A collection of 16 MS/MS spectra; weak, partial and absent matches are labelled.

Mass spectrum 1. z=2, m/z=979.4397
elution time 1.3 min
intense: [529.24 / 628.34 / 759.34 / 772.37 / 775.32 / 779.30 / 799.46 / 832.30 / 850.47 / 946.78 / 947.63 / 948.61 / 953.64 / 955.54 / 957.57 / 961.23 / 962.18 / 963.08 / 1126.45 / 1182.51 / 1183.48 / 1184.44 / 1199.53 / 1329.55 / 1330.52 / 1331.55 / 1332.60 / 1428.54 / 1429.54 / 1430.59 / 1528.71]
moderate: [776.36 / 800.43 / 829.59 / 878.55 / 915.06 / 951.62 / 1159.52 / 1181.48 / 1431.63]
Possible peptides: not identified

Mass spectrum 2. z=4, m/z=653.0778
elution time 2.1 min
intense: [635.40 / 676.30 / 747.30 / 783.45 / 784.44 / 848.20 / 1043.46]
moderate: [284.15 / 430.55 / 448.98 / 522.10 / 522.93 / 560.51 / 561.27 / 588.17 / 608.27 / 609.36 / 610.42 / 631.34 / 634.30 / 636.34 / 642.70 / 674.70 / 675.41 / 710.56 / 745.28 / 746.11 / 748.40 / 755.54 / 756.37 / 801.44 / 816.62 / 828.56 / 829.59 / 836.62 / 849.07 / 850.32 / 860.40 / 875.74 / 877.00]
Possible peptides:
- LDIATGETIEFAEVLM[Oxidation]IAN[Deamidated]GEEVK - 85%
- something unlisted - 15%
Error: -0.3 ppm
Interpreted peaks:
561.27 → y5
610.42 → y11²⁺
631.34 → b12²⁺
674.70 → y12²⁺
676.30 → y6
710.56 → y13²⁺
745.28 → b14²⁺
747.30 → y7
748.40 → y7 isotope
783.45 → b8-H2O or y14²⁺
801.44 → b8
848.20 → y15²⁺
860.40 → y8
875.74 → b16²⁺
1043.46 → b10

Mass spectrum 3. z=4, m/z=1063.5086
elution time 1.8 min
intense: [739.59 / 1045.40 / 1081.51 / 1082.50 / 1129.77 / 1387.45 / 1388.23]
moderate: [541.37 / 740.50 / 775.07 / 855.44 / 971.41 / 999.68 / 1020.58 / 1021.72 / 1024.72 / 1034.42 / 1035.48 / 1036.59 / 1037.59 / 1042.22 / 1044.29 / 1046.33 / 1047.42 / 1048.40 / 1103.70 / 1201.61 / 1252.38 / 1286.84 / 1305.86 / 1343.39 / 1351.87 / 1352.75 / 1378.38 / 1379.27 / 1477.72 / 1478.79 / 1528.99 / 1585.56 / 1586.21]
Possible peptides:
- LGNYLSEQNISHDLLQDGFLDESLAPWLPETSTNNYR via the M+1 peak - 50%
- LGNYLSEQN[Deamidated]ISHDLLQDGFLDESLAPWLPETSTNNYR - 15%
- LGN[Deamidated]YLSEQNISHDLLQDGFLDESLAPWLPETSTNNYR - 10%
- LGNYLSEQNISHDLLQ[Deamidated]DGFLDESLAPWLPETSTNNYR - 5%
- something unlisted - 20%
Interpreted peaks (best match):
541.37 → y9²⁺
739.59 → y12²⁺
775.07 → y13²⁺
855.44 → y7
971.41 → b17²⁺
999.68 → b18²⁺
1081.51 → y9
1082.50 → y9 isotope
1129.77 → b20²⁺
1201.61 → b11-H2O or y31³⁺
1351.87 → b24²⁺
1378.38 → b25-H2O²⁺
1387.45 → b25²⁺
1477.72 → y12
1478.79 → y12 isotope
1528.99 → b27²⁺
1585.56 → b28²⁺

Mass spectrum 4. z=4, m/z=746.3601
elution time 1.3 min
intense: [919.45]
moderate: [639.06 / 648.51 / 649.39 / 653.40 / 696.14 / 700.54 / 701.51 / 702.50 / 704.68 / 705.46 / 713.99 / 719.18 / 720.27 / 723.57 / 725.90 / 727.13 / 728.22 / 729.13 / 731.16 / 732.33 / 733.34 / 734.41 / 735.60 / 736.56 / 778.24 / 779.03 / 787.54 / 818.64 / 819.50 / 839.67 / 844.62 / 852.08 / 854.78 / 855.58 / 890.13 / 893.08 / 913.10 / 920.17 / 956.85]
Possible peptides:
- LLSDVQGEKIDEVFIGSC[Carbamidomethyl]M[Oxidation]TN[Deamidated]IGHFR - 30%
- LLSDVQGEKIDEVFIGSC[Carbamidomethyl]M[Oxidation]TNIGHFR via the M+1 peak - 25%
- LLSDVQ[Deamidated]GEKIDEVFIGSC[Carbamidomethyl]M[Oxidation]TNIGHFR - 10%
- something unlisted - 35%
Interpreted peaks (best match):
713.99 → b13²⁺
919.45 → y24³⁺

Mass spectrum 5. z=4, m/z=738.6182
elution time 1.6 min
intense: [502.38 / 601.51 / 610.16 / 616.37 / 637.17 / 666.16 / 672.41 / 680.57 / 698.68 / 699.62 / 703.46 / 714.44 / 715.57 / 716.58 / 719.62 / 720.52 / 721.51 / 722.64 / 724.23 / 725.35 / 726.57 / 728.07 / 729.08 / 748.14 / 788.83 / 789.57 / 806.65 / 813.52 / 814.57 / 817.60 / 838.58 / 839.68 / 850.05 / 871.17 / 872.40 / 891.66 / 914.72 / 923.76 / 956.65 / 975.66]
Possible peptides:
- FLLANLN[Deamidated]GFNPATDMVKPEEM[Oxidation]VVLDR via the M+1 peak - 60%
- FLLANLNGFN[Deamidated]PATDMVKPEEM[Oxidation]VVLDR via the M+1 peak - 15%
- FLLAN[Deamidated]LNGFNPATDMVKPEEM[Oxidation]VVLDR via the M+1 peak - 5%
- something unlisted - 20%
Interpreted peaks (best match):
502.38 → y4
601.51 → y5
672.41 → b6
788.83 → y13²⁺
839.68 → y14²⁺
923.76 → y16²⁺

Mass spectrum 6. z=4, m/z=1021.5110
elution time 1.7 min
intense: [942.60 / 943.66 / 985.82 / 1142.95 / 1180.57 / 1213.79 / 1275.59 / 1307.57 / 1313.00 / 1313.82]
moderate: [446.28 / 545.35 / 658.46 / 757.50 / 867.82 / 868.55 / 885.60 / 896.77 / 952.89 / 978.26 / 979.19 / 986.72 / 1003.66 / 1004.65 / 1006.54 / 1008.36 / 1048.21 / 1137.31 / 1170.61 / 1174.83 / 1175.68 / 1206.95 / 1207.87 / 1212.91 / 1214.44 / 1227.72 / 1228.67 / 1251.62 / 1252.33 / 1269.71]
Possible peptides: unidentified

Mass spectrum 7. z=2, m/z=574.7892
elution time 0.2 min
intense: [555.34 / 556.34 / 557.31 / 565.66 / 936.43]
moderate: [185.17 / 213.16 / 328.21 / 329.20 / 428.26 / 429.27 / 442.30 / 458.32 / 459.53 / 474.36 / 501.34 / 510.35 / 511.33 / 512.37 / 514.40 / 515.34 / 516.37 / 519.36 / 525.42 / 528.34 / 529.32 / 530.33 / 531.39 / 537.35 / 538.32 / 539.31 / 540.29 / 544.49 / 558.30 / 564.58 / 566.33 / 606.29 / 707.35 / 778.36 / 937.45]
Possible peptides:
- VIGTATSEN[Deamidated]GAK - 90%
Error: -7.2 ppm
Interpreted peaks:
185.17 → a2
213.16 → b2
442.30 → b5
501.34 → y5-H2O
515.34 → a6
519.36 → y5
565.66 → parent-H2O²⁺
606.29 → y6
707.35 → y7
778.36 → y8
936.43 → y10
937.45 → y10 isotope

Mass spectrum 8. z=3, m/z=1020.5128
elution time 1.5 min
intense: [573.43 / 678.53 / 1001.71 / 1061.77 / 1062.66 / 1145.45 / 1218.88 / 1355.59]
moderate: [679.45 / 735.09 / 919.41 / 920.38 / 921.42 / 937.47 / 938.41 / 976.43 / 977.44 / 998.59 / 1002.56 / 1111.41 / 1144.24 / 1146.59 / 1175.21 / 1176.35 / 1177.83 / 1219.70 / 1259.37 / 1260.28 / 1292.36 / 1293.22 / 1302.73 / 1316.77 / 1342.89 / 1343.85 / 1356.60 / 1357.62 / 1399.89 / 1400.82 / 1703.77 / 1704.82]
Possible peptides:
- FIN[Deamidated]TM[Oxidation]SQVPTITQLLPLPASEDDDLKR - 40%
- FINTM[Oxidation]SQVPTITQLLPLPASEDDDLKR via the M+1 peak - 35%
- FINTM[Oxidation]SQVPTITQ[Deamidated]LLPLPASEDDDLKR - 5%
- FINTM[Oxidation]SQ[Deamidated]VPTITQLLPLPASEDDDLKR - 5%
- something unlisted - 15%
Interpreted peaks (best match):
573.43 → y10²⁺
678.53 → y12²⁺
735.09 → y13²⁺
920.38 → b8-H2O
921.42 → b8-H2O isotope
977.44 → y8
1061.77 → y19²⁺
1111.41 → y20²⁺
1145.45 → y10
1146.59 → y10 isotope
1175.21 → y21²⁺
1218.88 → y22²⁺
1292.36 → y23²⁺
1342.89 → y24²⁺
1355.59 → y12
1356.60 → y12 isotope

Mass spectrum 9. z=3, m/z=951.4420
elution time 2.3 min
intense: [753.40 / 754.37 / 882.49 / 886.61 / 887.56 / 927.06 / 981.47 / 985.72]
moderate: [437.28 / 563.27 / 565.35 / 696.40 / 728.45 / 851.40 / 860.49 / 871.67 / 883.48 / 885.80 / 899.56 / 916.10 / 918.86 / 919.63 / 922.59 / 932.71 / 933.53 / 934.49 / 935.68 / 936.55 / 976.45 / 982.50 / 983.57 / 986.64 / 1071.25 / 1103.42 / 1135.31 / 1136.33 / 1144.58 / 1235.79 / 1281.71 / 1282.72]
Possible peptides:
- EGVITVEDGTGLQDELDVVEGMQFDR via the M+1 peak - 85%
- something unlisted - 15%
Interpreted peaks:
437.28 → y3
565.35 → y4
696.40 → y5
728.45 → b7
753.40 → y6
754.37 → y6 isotope
882.49 → y7
883.48 → y7 isotope
886.61 → b17²⁺
927.06 → b18-H2O²⁺
976.45 → y17²⁺ or b19-H2O²⁺
981.47 → y8
982.50 → y8 isotope
985.72 → b19²⁺
1135.31 → b22-H2O²⁺
1281.71 → b24²⁺ or b13-H2O
1282.72 → b13-NH3

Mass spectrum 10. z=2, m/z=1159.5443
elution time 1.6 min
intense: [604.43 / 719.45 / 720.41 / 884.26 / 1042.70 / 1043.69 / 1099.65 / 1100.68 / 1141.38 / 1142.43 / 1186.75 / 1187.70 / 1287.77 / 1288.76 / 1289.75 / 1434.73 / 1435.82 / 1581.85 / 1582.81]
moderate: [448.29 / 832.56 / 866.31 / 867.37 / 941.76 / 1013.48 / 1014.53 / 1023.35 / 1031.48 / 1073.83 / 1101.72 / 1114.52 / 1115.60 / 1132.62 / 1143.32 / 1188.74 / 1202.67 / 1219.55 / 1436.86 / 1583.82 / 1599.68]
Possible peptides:
- GDTYN[Deamidated]GQFFTSGPLIDGVLGMK - 90%
- GDTYNGQ[Deamidated]FFTSGPLIDGVLGMK - 5%
Localization is not certain.
Error: -8.5 ppm
Interpreted peaks (best match):
448.29 → y4
604.43 → y6
719.45 → y7
720.41 → y7 isotope
832.56 → y8
866.31 → b8-H2O
884.26 → y17²⁺
941.76 → y18²⁺
1013.48 → b9-H2O
1023.35 → y19²⁺
1031.48 → b9
1042.70 → y10
1043.69 → y10 isotope
1073.83 → y20²⁺
1099.65 → y11
1100.68 → y11 isotope
1114.52 → b10-H2O
1115.60 → b10-H2O isotope
1132.62 → b10
1186.75 → y12
1187.70 → y12 isotope
1202.67 → b11-NH3
1219.55 → b11
1287.77 → y13
1288.76 → y13 isotope
1434.73 → y14
1435.82 → y14 isotope
1581.85 → y15
1582.81 → y15 isotope
1599.68 → b15

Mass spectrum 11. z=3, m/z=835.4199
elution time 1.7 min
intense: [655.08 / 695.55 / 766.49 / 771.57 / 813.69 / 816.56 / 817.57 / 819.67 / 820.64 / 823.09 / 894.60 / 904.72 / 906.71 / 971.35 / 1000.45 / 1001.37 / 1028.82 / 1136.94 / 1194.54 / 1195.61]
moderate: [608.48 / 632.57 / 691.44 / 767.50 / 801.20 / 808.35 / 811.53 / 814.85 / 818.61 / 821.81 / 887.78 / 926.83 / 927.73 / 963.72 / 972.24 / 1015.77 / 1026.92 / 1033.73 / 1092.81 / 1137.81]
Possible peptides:
- FDLAMLKPFMPDTTQASGIFSGK via the M+2 peak - 85%
- something unlisted - 15%
Interpreted peaks:
608.48 → y6
655.08 → y13²⁺
691.44 → b6
695.55 → y7
766.49 → y8
767.50 → y8 isotope
819.67 → b7
894.60 → y9
904.72 → b16²⁺
906.71 → y17²⁺
1028.82 → y19²⁺
1194.54 → b10
1195.61 → b10 isotope

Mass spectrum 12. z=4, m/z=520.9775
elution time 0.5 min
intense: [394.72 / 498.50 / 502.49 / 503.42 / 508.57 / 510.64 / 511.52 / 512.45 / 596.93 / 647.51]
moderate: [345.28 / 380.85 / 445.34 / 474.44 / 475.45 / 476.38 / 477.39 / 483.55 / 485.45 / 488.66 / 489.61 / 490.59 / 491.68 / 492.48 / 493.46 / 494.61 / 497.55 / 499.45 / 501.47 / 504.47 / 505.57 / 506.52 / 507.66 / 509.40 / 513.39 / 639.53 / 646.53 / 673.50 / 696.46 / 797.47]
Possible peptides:
- GM[Oxidation]GESNPVTGN[Deamidated]TC[Carbamidomethyl]DNVKQR - 25%
- GM[Oxidation]GESNPVTGNTC[Carbamidomethyl]DN[Deamidated]VKQR - 25%
- GM[Oxidation]GESNPVTGNTC[Carbamidomethyl]DNVKQ[Deamidated]R - 15%
- GMGESNP[Oxidation]VTGNTC[Carbamidomethyl]DN[Deamidated]VKQR - 5%
- something unlisted - 30%
Localization is not certain.
Interpreted peaks (best match):
445.34 → b9²⁺
596.93 → y10²⁺
647.51 → y11²⁺

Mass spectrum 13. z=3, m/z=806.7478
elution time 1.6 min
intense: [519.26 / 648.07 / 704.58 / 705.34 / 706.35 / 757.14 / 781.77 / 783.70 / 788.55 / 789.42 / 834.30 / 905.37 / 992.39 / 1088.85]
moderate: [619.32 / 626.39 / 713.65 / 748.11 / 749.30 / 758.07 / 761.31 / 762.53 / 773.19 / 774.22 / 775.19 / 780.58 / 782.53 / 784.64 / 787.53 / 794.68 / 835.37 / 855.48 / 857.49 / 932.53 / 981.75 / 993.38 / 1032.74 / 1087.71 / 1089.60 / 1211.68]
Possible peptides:
- LQTLGLTQGTVVTISAEGEDEQK via the M+1 peak - 90%
Interpreted peaks:
519.26 → y4
626.39 → b6
648.07 → b13-H2O²⁺
704.58 → b14-H2O²⁺
705.34 → y6
706.35 → y6 isotope
713.65 → b14²⁺
748.11 → b15-H2O²⁺
757.14 → b15²⁺
781.77 → y15²⁺
783.70 → b16-H2O²⁺
834.30 → y7
835.37 → y7 isotope
855.48 → b8
905.37 → y8
981.75 → y19²⁺
992.39 → y9
993.38 → y9 isotope
1088.85 → y21²⁺
1211.68 → b12

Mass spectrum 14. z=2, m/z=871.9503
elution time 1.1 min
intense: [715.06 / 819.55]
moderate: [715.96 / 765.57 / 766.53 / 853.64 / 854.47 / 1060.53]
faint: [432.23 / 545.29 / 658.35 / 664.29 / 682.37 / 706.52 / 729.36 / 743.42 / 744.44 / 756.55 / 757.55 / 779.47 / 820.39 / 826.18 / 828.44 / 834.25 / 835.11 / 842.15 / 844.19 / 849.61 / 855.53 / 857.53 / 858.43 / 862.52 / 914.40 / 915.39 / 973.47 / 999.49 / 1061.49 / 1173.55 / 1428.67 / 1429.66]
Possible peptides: not identified

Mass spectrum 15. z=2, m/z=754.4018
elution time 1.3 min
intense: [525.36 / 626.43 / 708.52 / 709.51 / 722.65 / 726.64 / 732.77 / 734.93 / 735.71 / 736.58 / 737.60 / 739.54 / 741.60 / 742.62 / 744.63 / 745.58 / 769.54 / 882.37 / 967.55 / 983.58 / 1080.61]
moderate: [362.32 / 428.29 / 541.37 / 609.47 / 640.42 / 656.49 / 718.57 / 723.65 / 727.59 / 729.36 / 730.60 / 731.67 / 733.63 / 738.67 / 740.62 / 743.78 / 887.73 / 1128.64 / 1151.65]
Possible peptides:
- [Acetyl]-VSQALDILTYTNK - 85%
- something unlisted - 15%
Error: -2.6 ppm
Interpreted peaks:
362.32 → y3
428.29 → b4
525.36 → y4
541.37 → b5
626.43 → y5
640.42 → y11²⁺
656.49 → b6
739.54 → y6
740.62 → y6 isotope
769.54 → b7
967.55 → y8
983.58 → b9
1080.61 → y9
1128.64 → b10-H2O
1151.65 → y10

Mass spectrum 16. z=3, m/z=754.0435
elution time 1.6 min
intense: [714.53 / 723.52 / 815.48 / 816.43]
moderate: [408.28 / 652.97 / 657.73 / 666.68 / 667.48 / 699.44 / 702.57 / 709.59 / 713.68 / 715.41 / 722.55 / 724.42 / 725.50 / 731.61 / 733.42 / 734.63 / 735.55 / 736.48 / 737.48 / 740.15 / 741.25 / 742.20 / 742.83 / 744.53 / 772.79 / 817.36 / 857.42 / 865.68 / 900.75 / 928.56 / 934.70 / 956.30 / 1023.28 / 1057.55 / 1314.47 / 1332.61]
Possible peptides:
- N[Deamidated]SVIDEVVVC[Carbamidomethyl]DTIPLTDEIK - 80%
- something unlisted - 20%
Interpreted peaks:
408.28 → y7²⁺
652.97 → y11²⁺
657.73 → b12-H2O²⁺
666.68 → b12²⁺
702.57 → y12²⁺
714.53 → b13-H2O²⁺
723.52 → b13²⁺
815.48 → y7
816.43 → y7 isotope
857.42 → b8
865.68 → y15²⁺
928.56 → y8
956.30 → b9
1057.55 → b19²⁺
1332.61 → b12

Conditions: Proteolytic enzyme: trypsin. Spectra were acquired on LTQ Orbitrap Velos. Low-resolution MS/MS; allow 0.5 m/z on fragment masses.